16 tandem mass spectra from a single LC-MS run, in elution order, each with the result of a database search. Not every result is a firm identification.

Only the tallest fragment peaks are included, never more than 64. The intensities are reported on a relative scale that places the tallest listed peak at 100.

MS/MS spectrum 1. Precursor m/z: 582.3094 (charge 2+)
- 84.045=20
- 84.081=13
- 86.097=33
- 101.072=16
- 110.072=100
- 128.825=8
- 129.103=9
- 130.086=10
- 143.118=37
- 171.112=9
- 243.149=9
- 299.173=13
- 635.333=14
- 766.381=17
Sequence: GIQVMTSTQAK
Assignment confidence: 90%
Molecular formula: C48H86N14O17S
Peaks accounted for: 635.333 (y6+), 766.381 (y7+), 171.112 (b2+), 299.173 (b3+), 129.103 (y1-H2O+), 130.086 (y1-NH3+), 143.118 (a2+), 84.045 (Imm-Q-NH3), 84.081 (Imm-K-NH3), 86.097 (Imm-L/I), 101.072 (Imm-Q)

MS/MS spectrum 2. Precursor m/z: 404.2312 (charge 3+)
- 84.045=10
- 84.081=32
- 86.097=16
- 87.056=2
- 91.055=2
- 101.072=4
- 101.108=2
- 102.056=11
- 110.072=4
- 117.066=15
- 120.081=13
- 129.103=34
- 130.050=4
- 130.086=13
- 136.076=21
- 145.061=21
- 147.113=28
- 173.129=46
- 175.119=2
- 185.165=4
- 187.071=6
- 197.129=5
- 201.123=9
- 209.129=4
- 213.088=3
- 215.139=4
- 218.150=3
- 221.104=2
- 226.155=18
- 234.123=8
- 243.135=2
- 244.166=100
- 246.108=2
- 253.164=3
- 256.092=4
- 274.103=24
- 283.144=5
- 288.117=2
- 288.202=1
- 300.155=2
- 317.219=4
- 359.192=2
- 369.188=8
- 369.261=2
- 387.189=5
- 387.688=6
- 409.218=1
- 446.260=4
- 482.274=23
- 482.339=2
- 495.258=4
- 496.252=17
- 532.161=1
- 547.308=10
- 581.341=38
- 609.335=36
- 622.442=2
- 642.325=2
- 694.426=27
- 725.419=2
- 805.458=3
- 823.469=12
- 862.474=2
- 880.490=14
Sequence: SGEIVLRPDPK
Assignment confidence: 99%
Molecular formula: C53H91N15O17
From protein: Neuraminyllactose-binding hemagglutinin (F7218_04580, A0A1Q4MYX9)
Species: Helicobacter pylori
Peaks accounted for: 147.113 (y1+), 244.166 (y2+), 359.192 (y3+), 145.061 (b2+), 274.103 (b3+), 387.189 (b4+), 129.103 (y1-H2O+), 130.086 (y1-NH3+), 226.155 (y2-H2O+), 256.092 (b3-H2O+), 117.066 (a2+), 246.108 (a3+), 300.155 (internal GEI), 369.188 (internal RPD), 369.261 (internal VLR), 482.274 (internal LRPD), 84.045 (Imm-E-H2O), 84.081 (Imm-K-NH3), 86.097 (Imm-L/I), 101.108 (Imm-K), 102.056 (Imm-E)

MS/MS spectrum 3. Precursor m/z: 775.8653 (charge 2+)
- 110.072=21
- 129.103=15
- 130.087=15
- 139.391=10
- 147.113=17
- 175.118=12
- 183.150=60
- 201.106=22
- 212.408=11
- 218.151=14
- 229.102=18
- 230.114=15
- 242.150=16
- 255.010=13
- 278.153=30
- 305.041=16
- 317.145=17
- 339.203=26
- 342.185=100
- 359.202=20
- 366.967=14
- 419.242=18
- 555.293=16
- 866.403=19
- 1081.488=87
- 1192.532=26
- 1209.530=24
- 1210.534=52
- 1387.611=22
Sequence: MPIQTNQ(+0.98)TQTEMK
Assignment confidence: 45%
Competing matches: MPIQTNQTQ(+0.98)TEMK, probability 30%; MPIQTN(+0.98)QTQTEMK, probability 20%
Localization is not certain.
Peaks accounted for, assuming the first: 147.113 (y1+), 278.153 (y2+), 866.403 (y7+), 1081.488 (y9+), 229.102 (b2+), 342.185 (b3+), 129.103 (y1-H2O+), 130.087 (y1-NH3+), 1192.532 (y10-NH3+), 201.106 (a2+), 230.114 (internal QT), 242.150 (internal IQ), 339.203 (internal PIQ)

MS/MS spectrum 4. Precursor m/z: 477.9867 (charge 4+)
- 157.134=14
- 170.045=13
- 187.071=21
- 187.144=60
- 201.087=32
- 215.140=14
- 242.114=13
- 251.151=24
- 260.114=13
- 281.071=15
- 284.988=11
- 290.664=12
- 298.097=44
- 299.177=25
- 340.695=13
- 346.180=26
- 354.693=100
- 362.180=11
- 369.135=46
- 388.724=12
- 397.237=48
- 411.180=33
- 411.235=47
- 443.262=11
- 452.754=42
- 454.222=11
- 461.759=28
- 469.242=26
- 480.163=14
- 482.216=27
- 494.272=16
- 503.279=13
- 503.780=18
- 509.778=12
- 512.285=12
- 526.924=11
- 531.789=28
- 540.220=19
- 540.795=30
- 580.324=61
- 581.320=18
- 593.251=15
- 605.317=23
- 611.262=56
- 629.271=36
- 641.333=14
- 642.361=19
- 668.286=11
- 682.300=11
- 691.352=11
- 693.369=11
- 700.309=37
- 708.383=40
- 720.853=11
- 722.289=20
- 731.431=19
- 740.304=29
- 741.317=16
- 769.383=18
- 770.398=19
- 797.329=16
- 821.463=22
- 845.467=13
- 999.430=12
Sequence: KGVSAHQITTGEAC(+57.02)HLEA
Assignment confidence: 99%
Molecular formula: C79H129N25O28S
From protein: Hydrogenase/urease maturation factor HypB (hypB, O25560)
Species: Helicobacter pylori
Peaks accounted for: 469.242 (y4+), 629.271 (y5+), 700.309 (y6+), 443.262 (b5+), 580.324 (b6+), 290.664 (b6++), 708.383 (b7+), 354.693 (b7++), 821.463 (b8+), 411.235 (b8++), 461.759 (b9++), 512.285 (b10++), 540.795 (b11++), 605.317 (b12++), 720.853 (b14++), 201.087 (y2-H2O+), 611.262 (y5-H2O+), 682.300 (y6-H2O+), 691.352 (b7-NH3+), 346.180 (b7-NH3++), 452.754 (b9-H2O++), 503.279 (b10-H2O++), 531.789 (b11-H2O++), 187.071 (internal GE), 187.144 (internal IT-CO), 215.140 (internal IT), 251.151 (internal HL), 298.097 (internal C(+57.02)H), 369.135 (internal AC(+57.02)H), 411.180 (internal C(+57.02)HL), 482.216 (internal AC(+57.02)HL)

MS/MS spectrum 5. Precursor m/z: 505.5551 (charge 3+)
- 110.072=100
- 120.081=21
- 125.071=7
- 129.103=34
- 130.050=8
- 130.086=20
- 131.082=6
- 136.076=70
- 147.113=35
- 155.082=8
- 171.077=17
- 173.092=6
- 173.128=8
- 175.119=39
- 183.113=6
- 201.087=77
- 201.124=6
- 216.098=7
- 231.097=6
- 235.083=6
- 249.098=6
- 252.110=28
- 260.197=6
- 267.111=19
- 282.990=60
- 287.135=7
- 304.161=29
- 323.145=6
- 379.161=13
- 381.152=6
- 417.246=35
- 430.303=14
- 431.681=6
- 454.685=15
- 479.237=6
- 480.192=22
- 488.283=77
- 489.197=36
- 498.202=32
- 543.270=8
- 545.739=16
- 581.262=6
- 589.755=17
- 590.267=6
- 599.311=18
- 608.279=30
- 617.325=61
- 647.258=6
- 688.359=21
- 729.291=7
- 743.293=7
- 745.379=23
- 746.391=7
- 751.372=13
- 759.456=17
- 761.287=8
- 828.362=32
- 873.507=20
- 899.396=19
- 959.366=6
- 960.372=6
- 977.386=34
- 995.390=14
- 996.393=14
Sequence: EHNHENFSISTEA
Assignment confidence: 99%
Molecular formula: C63H91N19O25
Peaks accounted for: 267.111 (b2+), 381.152 (b3+), 647.258 (b5+), 761.287 (b6+), 454.685 (b7++), 995.390 (b8+), 498.202 (b8++), 201.087 (y2-H2O+), 249.098 (b2-H2O+), 743.293 (b6-H2O+), 977.386 (b8-H2O+), 489.197 (b8-H2O++), 545.739 (b9-H2O++), 589.755 (b10-NH3++), 110.072 (Imm-H), 120.081 (Imm-F), 996.393 (b8+ iso1)

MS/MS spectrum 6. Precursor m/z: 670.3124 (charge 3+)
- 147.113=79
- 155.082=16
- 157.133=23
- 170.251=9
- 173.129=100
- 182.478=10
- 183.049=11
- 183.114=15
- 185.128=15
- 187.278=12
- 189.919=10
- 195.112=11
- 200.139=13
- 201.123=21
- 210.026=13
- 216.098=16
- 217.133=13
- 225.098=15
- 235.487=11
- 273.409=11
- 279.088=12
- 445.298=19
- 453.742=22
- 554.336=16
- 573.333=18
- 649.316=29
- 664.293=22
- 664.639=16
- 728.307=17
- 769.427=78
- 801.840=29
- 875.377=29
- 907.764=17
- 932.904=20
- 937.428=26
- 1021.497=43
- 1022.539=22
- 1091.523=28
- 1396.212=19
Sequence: KAEQNC(+57.02)QEN(+0.98)HSQFFIK
Assignment confidence: 50%
Competing matches: KAEQN(+0.98)C(+57.02)QENHSQFFIK, probability 30%; KAEQNC(+57.02)Q(+0.98)ENHSQFFIK, probability 10%; KAEQ(+0.98)NC(+57.02)QENHSQFFIK, probability 10%
Localization is not certain.
Peaks accounted for, assuming the first: 147.113 (y1+), 554.336 (y4+), 769.427 (y6+), 453.742 (y7++), 1021.497 (y8+), 200.139 (b2+), 728.307 (b12++), 801.840 (b13++), 875.377 (b14++), 183.114 (b2-NH3+), 664.639 (precursor-NH3+++)

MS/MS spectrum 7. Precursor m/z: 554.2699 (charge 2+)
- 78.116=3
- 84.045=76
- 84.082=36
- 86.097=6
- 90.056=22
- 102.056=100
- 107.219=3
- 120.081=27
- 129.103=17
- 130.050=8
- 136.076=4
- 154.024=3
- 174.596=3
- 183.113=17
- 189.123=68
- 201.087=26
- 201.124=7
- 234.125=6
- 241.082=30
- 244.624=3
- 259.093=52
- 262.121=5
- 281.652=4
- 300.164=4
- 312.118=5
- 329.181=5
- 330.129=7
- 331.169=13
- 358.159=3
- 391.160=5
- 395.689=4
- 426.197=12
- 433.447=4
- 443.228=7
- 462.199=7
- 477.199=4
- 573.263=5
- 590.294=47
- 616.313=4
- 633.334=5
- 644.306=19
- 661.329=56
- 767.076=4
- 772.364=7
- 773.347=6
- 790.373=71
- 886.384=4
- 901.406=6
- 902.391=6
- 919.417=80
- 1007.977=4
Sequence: KAENFAEEVA
Assignment confidence: 99%
Molecular formula: C48H74N12O18
From protein: Elongation factor Ts (tsf, P55975)
Species: Helicobacter pylori
Peaks accounted for: 90.056 (y1+), 189.123 (y2+), 329.181 (b3+), 443.228 (b4+), 590.294 (b5+), 661.329 (b6+), 331.169 (b6++), 790.373 (b7+), 395.689 (b7++), 919.417 (b8+), 183.113 (b2-NH3+), 426.197 (b4-NH3+), 573.263 (b5-NH3+), 644.306 (b6-NH3+), 772.364 (b7-H2O+), 773.347 (b7-NH3+), 901.406 (b8-H2O+), 902.391 (b8-NH3+), 633.334 (a6+), 201.087 (internal AE), 234.125 (internal NF-CO), 241.082 (internal EE-H2O), 259.093 (internal EE), 262.121 (internal NF), 312.118 (internal AEE-H2O), 330.129 (internal AEE), 358.159 (internal EEV), 391.160 (internal ENF), 462.199 (internal AENF), 477.199 (internal FAEE), 84.045 (Imm-E-H2O), 84.082 (Imm-K-NH3), 102.056 (Imm-E), 120.081 (Imm-F)

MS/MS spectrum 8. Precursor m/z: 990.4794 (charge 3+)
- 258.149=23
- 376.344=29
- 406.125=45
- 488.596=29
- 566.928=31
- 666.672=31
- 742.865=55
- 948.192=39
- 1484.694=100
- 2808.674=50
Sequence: not identified

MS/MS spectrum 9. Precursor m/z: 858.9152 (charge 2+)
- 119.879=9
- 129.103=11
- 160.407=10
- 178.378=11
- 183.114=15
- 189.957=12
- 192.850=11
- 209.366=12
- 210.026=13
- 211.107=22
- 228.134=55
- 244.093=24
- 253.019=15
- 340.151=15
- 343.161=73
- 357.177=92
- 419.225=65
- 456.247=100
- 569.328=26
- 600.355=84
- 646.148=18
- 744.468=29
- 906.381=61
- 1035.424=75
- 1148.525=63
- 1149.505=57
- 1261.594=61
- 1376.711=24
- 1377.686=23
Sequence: LNEVILEEENN(+0.98)GGGTK
Assignment confidence: 85%
Molecular formula: C71H117N19O30
Peaks accounted for: 419.225 (y5+), 906.381 (y9+), 1035.424 (y10+), 1261.594 (y12+), 228.134 (b2+), 357.177 (b3+), 456.247 (b4+), 569.328 (b5+), 129.103 (y1-H2O+), 211.107 (b2-NH3+), 340.151 (b3-NH3+), 244.093 (internal NE), 343.161 (internal NEV)

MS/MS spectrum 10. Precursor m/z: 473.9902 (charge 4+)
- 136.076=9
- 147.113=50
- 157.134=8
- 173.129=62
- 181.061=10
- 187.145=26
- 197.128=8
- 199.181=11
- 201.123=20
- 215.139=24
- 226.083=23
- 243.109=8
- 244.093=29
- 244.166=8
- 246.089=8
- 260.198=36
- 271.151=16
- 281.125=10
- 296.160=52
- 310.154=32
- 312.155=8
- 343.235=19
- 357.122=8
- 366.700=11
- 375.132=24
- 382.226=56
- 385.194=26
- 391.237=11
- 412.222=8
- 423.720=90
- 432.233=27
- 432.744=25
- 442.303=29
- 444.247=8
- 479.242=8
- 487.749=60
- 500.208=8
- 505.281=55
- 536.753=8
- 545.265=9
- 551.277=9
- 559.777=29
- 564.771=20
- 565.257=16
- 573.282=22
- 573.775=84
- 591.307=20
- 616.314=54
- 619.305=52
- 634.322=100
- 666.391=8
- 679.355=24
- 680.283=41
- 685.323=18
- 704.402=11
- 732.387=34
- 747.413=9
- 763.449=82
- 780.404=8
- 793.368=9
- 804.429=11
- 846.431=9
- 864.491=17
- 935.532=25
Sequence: NRNPHLNQN(+0.98)GIENMLK
Assignment confidence: 98%
Molecular formula: C78H129N27O26S
Peaks accounted for: 147.113 (y1+), 260.198 (y2+), 391.237 (y3+), 505.281 (y4+), 634.322 (y5+), 747.413 (y6+), 804.429 (y7+), 271.151 (b2+), 385.194 (b3+), 619.305 (b5+), 310.154 (b5++), 732.387 (b6+), 366.700 (b6++), 846.431 (b7+), 423.720 (b7++), 487.749 (b8++), 545.265 (b9++), 573.775 (b10++), 616.314 (y5-H2O+), 479.242 (b8-NH3++), 536.753 (b9-NH3++), 564.771 (b10-H2O++), 565.257 (b10-NH3++), 243.109 (internal NQ), 244.093 (internal QN(+0.98)), 246.089 (internal NM), 357.122 (internal ENM-H2O), 375.132 (internal ENM)

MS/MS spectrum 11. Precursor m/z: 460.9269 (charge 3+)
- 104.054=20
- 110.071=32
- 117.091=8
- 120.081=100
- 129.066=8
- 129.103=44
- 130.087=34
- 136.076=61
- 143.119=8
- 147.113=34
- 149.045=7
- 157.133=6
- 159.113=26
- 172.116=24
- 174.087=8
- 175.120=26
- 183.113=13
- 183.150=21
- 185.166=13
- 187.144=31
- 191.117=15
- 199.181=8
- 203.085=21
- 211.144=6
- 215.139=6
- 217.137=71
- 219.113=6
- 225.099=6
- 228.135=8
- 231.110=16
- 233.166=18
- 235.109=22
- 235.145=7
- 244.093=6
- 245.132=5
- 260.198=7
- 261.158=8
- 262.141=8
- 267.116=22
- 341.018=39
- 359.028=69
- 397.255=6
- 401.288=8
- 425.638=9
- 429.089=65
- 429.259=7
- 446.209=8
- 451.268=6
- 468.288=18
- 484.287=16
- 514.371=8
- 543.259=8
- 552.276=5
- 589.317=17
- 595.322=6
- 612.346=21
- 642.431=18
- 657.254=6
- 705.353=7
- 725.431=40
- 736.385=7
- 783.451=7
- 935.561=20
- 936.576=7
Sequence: MLNSPIIQSHLK
Assignment confidence: 99%
Molecular formula: C61H105N17O17S
From protein: Coenzyme A biosynthesis bifunctional protein CoaBC (coaBC, A0ABD7CDD0)
Species: Helicobacter pylori
Peaks accounted for: 147.113 (y1+), 260.198 (y2+), 397.255 (y3+), 484.287 (y4+), 612.346 (y5+), 725.431 (y6+), 935.561 (y8+), 468.288 (y8++), 245.132 (b2+), 446.209 (b4+), 543.259 (b5+), 129.103 (y1-H2O+), 130.087 (y1-NH3+), 595.322 (y5-NH3+), 217.137 (a2+), 104.054 (Imm-M), 110.071 (Imm-H)

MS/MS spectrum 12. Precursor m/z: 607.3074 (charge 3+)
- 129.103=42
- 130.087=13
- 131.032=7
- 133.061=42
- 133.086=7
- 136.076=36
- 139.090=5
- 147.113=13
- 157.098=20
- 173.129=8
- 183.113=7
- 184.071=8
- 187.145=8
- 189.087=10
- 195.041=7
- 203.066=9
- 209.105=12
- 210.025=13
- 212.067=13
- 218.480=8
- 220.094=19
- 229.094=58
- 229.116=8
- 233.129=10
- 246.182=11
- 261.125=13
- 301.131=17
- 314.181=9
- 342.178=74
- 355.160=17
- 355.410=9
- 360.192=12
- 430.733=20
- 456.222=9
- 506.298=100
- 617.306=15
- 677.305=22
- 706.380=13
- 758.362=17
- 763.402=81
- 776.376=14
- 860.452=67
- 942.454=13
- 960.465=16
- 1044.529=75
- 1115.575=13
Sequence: VGTFYHAPSPGAEPYVK
Assignment confidence: 99%
Molecular formula: C86H122N20O24
Peaks accounted for: 147.113 (y1+), 246.182 (y2+), 506.298 (y4+), 706.380 (y6+), 763.402 (y7+), 860.452 (y8+), 430.733 (y8++), 1044.529 (y10+), 1115.575 (y11+), 157.098 (b2+), 776.376 (b7+), 960.465 (b9+), 130.087 (y1-NH3+), 758.362 (b7-H2O+), 942.454 (b9-H2O+), 129.103 (a2+), 209.105 (internal HA), 233.129 (internal PY-CO), 261.125 (internal PY), 301.131 (internal YH), 355.160 (internal PGAE), 360.192 (internal PYV), 136.076 (Imm-Y)

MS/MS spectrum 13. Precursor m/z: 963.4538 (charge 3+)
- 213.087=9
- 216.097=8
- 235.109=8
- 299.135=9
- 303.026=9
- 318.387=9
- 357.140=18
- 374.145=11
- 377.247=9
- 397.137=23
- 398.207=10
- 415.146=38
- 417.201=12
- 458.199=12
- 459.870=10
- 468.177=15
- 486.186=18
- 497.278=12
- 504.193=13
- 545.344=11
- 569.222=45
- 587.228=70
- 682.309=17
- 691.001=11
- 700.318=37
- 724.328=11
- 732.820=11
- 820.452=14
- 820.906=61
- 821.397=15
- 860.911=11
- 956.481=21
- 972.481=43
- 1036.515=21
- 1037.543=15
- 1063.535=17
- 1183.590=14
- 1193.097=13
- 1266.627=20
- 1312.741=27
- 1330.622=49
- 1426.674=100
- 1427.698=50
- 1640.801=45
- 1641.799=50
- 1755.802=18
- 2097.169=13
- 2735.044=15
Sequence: ETDSATINTTVDPNVM(+15.99)FSESSTGNVKK
Assignment confidence: 90%
Molecular formula: C119H194N32O49S
Peaks accounted for: 545.344 (y5+), 820.452 (y8+), 1036.515 (y10+), 1183.590 (y11+), 1330.622 (y12+), 1640.801 (y15+), 820.906 (y15++), 1755.802 (y16+), 1193.097 (y22++), 504.193 (b5+), 1266.627 (y12-CH4SO+), 213.087 (b2-H2O+), 415.146 (b4-H2O+), 486.186 (b5-H2O+), 587.228 (b6-H2O+), 700.318 (b7-H2O+), 417.201 (internal TTVD), 1641.799 (y15+ iso1)

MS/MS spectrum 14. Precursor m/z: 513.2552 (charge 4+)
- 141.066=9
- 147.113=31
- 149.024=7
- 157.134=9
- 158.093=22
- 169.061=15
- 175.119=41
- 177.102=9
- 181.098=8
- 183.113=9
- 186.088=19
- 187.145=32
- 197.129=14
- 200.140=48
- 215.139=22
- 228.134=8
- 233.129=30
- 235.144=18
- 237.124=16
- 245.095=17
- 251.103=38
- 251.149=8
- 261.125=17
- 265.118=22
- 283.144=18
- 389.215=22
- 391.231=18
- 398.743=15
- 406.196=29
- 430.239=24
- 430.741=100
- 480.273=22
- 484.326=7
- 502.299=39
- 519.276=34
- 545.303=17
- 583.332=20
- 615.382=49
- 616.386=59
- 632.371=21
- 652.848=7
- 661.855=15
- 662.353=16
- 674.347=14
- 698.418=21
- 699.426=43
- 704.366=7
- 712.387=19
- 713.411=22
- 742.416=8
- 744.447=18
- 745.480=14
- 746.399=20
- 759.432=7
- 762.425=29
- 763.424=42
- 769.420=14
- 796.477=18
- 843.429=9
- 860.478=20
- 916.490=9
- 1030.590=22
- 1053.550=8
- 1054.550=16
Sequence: NAGQEVM(+15.99)HLHFHILSGDK at M+1
Assignment confidence: 90%
Molecular formula: C89H137N27O27S
From protein: Uncharacterized HIT-like protein HP_0404 (HP_0404, P64382)
Species: Helicobacter pylori
Peaks accounted for: 147.113 (y1+), 406.196 (y4+), 519.276 (y5+), 769.420 (y7+), 916.490 (y8+), 1053.550 (y9+), 186.088 (b2+), 169.061 (b2-NH3+), 158.093 (a2+), 1054.550 (y9+ iso1)

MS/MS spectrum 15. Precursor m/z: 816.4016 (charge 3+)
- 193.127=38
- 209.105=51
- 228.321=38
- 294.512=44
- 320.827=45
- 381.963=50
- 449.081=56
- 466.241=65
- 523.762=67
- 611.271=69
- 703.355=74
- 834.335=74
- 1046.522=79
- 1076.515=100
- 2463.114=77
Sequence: TGHGIWVHGMPLN(+0.98)GDRNELNTK
Assignment confidence: 60%
Peaks accounted for: 1046.522 (y9+), 523.762 (y9++), 466.241 (b5+), 1076.515 (b10+)

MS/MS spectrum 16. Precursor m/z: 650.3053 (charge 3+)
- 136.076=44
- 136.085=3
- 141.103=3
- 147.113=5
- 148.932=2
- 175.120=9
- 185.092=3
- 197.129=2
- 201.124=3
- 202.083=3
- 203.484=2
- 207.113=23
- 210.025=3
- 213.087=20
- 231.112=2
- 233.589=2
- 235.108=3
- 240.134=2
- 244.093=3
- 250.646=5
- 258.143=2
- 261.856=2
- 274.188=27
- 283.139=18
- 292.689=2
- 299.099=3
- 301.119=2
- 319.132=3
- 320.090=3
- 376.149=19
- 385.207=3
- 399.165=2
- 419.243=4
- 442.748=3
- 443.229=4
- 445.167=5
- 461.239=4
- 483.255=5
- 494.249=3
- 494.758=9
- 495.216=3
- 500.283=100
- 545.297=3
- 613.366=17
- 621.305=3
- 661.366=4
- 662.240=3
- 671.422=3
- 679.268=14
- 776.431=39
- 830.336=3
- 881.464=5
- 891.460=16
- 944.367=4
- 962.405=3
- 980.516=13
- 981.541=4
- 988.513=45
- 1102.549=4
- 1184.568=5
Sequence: AYNSNEPANPDYIPEVR
Assignment confidence: 99%
Molecular formula: C85H125N23O30
Peaks accounted for: 175.120 (y1+), 274.188 (y2+), 500.283 (y4+), 250.646 (y4++), 613.366 (y5+), 776.431 (y6+), 891.460 (y7+), 988.513 (y8+), 494.758 (y8++), 1102.549 (y9+), 235.108 (b2+), 679.268 (b6+), 483.255 (y4-NH3+), 662.240 (b6-NH3+), 830.336 (b8-NH3+), 944.367 (b9-NH3+), 207.113 (a2+), 185.092 (internal PD-CO), 202.083 (internal NS), 213.087 (internal PD), 244.093 (internal NE), 283.139 (internal PAN), 376.149 (internal PDY), 445.167 (internal NSNE), 495.216 (internal PANPD), 136.076 (Imm-Y)

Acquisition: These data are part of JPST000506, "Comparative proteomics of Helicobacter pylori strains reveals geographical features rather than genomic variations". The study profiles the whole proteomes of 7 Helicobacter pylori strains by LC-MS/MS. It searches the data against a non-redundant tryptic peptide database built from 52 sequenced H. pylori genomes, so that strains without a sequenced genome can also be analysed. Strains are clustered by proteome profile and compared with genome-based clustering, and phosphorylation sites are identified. Sample conditions: organism: Helicobacter pylori. Proteolysis: trypsin.